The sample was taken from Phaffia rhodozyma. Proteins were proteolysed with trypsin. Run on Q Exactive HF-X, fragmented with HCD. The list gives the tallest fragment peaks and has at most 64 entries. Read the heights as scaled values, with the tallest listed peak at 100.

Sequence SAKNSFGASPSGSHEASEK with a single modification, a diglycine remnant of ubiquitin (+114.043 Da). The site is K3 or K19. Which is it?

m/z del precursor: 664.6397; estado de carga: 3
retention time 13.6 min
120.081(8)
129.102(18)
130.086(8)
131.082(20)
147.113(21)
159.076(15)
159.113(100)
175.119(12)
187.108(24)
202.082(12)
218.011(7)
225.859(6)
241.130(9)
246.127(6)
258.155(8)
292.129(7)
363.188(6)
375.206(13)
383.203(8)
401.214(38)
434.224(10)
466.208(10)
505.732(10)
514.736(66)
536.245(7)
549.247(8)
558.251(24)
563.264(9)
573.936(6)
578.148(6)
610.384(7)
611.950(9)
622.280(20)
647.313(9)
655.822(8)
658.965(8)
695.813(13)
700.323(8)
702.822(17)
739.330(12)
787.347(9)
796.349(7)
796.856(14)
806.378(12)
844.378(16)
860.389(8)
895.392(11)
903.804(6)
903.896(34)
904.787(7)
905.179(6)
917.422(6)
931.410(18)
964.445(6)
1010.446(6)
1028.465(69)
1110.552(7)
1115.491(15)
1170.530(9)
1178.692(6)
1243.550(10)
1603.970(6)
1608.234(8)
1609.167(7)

The observation of y10²⁺ at 514.736, y11²⁺ at 558.251 and y10 at 1028.465 is consistent with K3 and inconsistent with K19. The site is K3, that is, SAK(+114.04)NSFGASPSGSHEASEK.

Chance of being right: 99%
Annotation:
imm F 120.081
y1-H2O 129.102
y1-NH3 130.086
a2 131.082
y1 147.113
b2 159.076
int. NS 202.082
int. SFG 292.129
y3 363.188
b3-H2O 383.203
b3 401.214
y4 434.224
y9²⁺ 466.208
y10-H2O²⁺ 505.732
y10²⁺ 514.736
y11-H2O²⁺ 549.247
y11²⁺ 558.251
y5 563.264
y17³⁺ 611.950
y13²⁺ 622.280
parent-NH3³⁺ 658.965
y14²⁺ 695.813
y6 700.323
y15²⁺ 739.330
y7 787.347
y16²⁺ 796.349
y16²⁺ M+1 796.856
b7 806.378
y8 844.378
b8-NH3 860.389
y17²⁺ 917.422
y9 931.410
b9 964.445
y10-H2O 1010.446
y10 1028.465
y11 1115.491
y13 1243.550